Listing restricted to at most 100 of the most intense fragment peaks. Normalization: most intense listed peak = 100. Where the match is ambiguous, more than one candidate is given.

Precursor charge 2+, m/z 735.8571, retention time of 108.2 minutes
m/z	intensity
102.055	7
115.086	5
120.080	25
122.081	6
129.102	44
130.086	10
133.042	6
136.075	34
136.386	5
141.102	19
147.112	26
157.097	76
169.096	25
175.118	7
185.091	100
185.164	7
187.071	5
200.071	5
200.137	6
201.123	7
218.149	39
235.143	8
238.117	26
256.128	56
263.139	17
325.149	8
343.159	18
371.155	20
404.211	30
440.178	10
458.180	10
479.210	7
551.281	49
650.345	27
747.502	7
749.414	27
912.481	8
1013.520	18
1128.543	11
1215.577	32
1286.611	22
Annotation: y1+ +K = 147.112; y2+ +A = 218.149; y4+ +GE = 404.211; y5+ +F = 551.281; y6+ +V = 650.345; y7+ +V = 749.414; y8+ +Y = 912.481; y9+ +T = 1013.520; y10+ +D = 1128.543; y11+ +S = 1215.577; y12+ +A = 1286.611; b2+ +SP = 185.091; b3+ +A = 256.128; b4+ +S = 343.159; b5+ +D = 458.180; y1-H2O+ = 129.102; y1-NH3+ = 130.086; y2-H2O+ = 200.137; y2-NH3+ = 201.123; b3-H2O+ = 238.117; b4-H2O+ = 325.149; b5-H2O+ = 440.178; a2+ = 157.097; int PA-CO = 141.102; int PA = 169.096; int GE = 187.071; int YV-CO = 235.143; int YV = 263.139; int PASD = 371.155; int DTYV = 479.210; immonium E = 102.055; immonium F = 120.080; immonium Y = 136.075
Candidate sequences:
1. SPASDTYVVFGEAK, probability 0.99
PTMs: none
Chemical formula: C66H99N15O23
Calculated monoisotopic mass: 1469.7038 Da
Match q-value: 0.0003
Order not fixed by the main ion series: S1-P2, G11-E12

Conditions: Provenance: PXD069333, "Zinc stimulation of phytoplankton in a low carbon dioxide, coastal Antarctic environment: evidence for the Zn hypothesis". Sample conditions: organism: marine phytoplankton community (marine metagenome); material: seawater particulate biomass on GFF filter; setting: coastal Antarctic surface ocean, shipboard incubation. Protein cleavage by trypsin. Note that the instrument was Orbitrap Fusion.